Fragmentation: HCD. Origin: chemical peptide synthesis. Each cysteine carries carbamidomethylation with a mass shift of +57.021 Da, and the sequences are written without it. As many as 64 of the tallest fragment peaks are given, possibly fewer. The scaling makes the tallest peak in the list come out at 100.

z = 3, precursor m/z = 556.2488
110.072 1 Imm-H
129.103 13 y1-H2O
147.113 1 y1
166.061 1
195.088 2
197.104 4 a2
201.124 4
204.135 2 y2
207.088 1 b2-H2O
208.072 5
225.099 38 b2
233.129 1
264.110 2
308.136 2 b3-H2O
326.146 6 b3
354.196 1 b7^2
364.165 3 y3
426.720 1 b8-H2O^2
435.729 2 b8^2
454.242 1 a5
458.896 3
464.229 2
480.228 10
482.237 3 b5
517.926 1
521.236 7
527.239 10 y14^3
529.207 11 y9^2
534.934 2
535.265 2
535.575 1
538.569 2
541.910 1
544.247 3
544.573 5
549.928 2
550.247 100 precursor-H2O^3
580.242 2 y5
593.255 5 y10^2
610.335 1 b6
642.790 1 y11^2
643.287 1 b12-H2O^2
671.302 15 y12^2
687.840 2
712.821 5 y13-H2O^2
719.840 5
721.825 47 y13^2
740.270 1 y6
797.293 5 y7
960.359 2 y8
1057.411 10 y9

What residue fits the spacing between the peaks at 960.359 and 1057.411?
A difference of 97.052 is observed; it matches proline (P), residue mass 97.053.

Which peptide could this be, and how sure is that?
1. SHTGVKPYGCSECGK 99%